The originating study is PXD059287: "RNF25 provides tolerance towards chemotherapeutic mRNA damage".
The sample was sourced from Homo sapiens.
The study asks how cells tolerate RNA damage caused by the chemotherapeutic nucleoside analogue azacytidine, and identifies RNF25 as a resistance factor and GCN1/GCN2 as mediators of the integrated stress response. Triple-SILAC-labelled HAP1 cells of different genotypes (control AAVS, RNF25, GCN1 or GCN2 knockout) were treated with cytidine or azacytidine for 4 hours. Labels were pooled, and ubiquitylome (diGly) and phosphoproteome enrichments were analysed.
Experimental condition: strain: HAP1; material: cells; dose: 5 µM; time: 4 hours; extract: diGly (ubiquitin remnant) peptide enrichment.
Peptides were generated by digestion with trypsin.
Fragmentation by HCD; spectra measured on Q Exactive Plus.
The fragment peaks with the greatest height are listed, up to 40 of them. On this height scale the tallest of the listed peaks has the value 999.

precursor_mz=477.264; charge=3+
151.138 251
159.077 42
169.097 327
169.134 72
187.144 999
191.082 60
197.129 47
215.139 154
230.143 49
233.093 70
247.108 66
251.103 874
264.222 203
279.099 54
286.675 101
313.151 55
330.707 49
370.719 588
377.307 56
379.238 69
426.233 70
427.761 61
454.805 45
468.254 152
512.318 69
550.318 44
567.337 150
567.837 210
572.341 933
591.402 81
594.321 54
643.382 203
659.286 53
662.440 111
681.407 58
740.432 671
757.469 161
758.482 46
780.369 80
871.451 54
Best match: DYQDNK[Label:2H(4)]ADVILK[Label:2H(4)] - almost certain, 99%
Calculated mass: 1428.7700 Da
Share of listed intensity explained: 26%
Bond coverage: 8 of 11
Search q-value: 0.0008
Precursor neutral mass: 1428.770 Da
Identified fragments: y1 at 151.138, y2 at 264.222, y3 at 377.307, y5 at 591.402, y6 at 662.440, y8(2+) at 454.805, y9(2+) at 512.318, b2 at 279.099, y10-17(2+) at 567.837, a2 at 251.103